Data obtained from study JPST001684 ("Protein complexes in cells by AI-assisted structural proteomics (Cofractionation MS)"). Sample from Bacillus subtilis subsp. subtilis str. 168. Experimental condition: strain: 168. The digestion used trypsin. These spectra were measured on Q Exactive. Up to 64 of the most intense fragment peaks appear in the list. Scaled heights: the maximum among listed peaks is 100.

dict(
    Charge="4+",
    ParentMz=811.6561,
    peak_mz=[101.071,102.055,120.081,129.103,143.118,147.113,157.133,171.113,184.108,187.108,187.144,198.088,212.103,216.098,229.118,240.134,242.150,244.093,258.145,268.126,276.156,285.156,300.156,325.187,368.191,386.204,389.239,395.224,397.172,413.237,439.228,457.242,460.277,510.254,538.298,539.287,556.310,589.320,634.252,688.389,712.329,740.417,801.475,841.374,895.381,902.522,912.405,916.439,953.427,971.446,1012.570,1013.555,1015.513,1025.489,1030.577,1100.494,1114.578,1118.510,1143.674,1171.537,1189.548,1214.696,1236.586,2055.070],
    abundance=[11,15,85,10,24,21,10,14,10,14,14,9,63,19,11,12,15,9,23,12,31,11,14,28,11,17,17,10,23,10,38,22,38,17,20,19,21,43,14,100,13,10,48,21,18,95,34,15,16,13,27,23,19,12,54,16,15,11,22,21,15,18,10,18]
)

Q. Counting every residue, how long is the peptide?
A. It has 32 residues.

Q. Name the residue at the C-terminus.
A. Residue: lysine (K).

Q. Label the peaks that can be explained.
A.
147.113,y1 +K
276.156,y2 +E
389.239,y3 +I
460.277,y4 +A
589.320,y5 +E
688.389,y6 +V
801.475,y7 +I
902.522,y8 +T
1030.577,y9 +Q
1143.674,y10 +L
1214.696,y11 +A
2055.070,y19
171.113,b2 +GL
285.156,b3 +N
386.204,b4 +T
457.242,b5 +A
556.310,b6 +V
971.446,b11
1118.510,b12 +F
1189.548,b13 +A
129.103,y1-H2O
258.145,y2-H2O
1012.570,y9-H2O
1013.555,y9-NH3
268.126,b3-NH3
368.191,b4-H2O
439.228,b5-H2O
538.298,b6-H2O
539.287,b6-NH3
953.427,b11-H2O
1100.494,b12-H2O
1171.537,b13-H2O
143.118,a2
184.108,internal-PN-CO
198.088,internal-NT-H2O
212.103,internal-PN
216.098,internal-NT
229.118,internal-VE
242.150,internal-LQ
244.093,internal-NE
300.156,internal-VEA
325.187,internal-PNL
101.071,immonium Q
102.055,immonium E
120.081,immonium F

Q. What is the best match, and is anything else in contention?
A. GLNTAVGDEGGFAPNLGSNEEALQTIVEAIEK 99%